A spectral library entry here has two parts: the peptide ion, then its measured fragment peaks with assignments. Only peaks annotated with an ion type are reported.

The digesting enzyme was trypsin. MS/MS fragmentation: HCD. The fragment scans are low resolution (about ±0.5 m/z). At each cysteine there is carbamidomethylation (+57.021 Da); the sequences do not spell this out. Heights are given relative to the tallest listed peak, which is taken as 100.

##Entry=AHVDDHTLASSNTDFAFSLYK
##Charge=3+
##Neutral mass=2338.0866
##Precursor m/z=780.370
Product m/z	Abundance	Ion
147.08	17	y1
192.06	29	b2-NH3
209.09	100	b2
310.13	33	y2
338.06	40	b6++
388.61	79	b7++
423.13	40	b4 or y3
510.16	30	y4
538.16	44	b5
568.08	16	b11++
657.22	22	y5 or b6-H2O
675.21	19	b6 or b13++
728.20	15	y6
776.29	21	b7
875.36	26	y7
990.42	22	y8
1091.47	16	y9
1292.50	23	y11
Estimated confidence: 0.99